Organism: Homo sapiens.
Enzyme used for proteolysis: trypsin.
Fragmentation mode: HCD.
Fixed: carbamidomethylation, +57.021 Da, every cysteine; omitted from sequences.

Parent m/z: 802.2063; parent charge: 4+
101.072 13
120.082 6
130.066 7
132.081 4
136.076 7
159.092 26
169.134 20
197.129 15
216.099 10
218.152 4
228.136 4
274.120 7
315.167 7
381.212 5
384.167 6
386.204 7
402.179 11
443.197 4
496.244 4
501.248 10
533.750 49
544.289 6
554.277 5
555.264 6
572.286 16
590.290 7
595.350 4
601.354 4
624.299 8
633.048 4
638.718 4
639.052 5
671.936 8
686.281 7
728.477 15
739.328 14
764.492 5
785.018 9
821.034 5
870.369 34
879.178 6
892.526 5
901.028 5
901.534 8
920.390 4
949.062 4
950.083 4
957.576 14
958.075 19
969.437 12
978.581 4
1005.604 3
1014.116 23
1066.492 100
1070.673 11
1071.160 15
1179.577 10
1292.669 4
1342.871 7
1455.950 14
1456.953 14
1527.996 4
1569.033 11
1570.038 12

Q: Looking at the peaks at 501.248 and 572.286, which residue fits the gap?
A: The distance between the peaks is 71.038, which fits the residue mass of alanine (A), 71.037.

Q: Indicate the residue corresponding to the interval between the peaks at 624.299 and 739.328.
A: The gap is 115.029, which matches aspartate (D), residue mass 115.027.

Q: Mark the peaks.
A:
* 1066.492 = y9
* 533.750 = y9++
* 870.369 = y7
* 159.092 = imm. W
* 1014.116 = b18++
* 169.134 = internal PV-CO
* 958.075 = b17++ isotope
* 572.286 = b5
* 197.129 = internal PV
* 739.328 = y6
* 957.576 = b17++
* 101.072 = imm. Q
* 969.437 = y8
* 402.179 = b3
* 501.248 = b4
* 1179.577 = y10
* 216.099 = internal SQ
* 624.299 = y5
* 901.534 = b16++ isotope
* 136.076 = imm. Y
* 686.281 = internal PVMDQD
* 274.120 = b2
* 386.204 = internal SQVA
* 315.167 = internal SQV
* 590.290 = y10++
* 384.167 = b3-H2O
* 555.264 = b5-NH3
* 544.289 = a5
* 901.028 = b16++
* 554.277 = b5-H2O
* 639.052 = b17+++ isotope
* 381.212 = y3
* 892.526 = b16-NH3++
* 949.062 = b17-NH3++
* 496.244 = y4
* 638.718 = b17+++
* 1292.669 = y11
* 443.197 = internal PVMD
* 218.152 = y2
* 228.136 = internal QV
* 1005.604 = b18-NH3++

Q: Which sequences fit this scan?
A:
  WSQVAPPVLKRPILQSLLLPVMDQDYAK (99%)